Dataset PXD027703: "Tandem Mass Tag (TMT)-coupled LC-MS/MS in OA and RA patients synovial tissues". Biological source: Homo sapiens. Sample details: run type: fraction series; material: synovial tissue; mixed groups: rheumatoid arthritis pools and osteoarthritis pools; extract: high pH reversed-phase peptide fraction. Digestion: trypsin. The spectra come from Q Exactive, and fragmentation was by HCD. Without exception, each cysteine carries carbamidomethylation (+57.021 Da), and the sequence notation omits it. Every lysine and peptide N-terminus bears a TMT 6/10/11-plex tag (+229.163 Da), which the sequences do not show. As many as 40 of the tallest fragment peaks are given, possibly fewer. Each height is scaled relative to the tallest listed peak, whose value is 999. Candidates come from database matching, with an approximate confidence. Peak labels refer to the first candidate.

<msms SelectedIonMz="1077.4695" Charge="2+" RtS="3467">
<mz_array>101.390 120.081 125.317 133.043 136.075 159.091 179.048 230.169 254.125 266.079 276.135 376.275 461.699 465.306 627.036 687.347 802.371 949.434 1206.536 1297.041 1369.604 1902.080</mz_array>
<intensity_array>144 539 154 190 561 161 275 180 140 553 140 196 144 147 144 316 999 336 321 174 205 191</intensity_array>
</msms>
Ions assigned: 179.05: y_1; 266.08: y_2; 687.35: b_4; 802.37: b_5; 949.43: b_6; 1206.54: b_8; 1369.60: b_9; 276.14: internal FQ; 120.08: F immonium; 133.04: C(cam) immonium; 136.08: Y immonium; 230.17: tag ion
First choice: DNEVDFQEYCVFLSC
Assignment confidence: confident
Mods: only the fixed ones; Elemental formula: C91[13C]4H137N20[15N]O32S2; Intensity explained: 74%; Cleavages seen: 7 of 14; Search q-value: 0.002; Source protein: Protein S100-A4 (S100A4, P26447); Position in protein: 67-81; Organism: Homo sapiens; Precursor neutral mass: 2152.924 Da; Specificity: one end was not made by the enzyme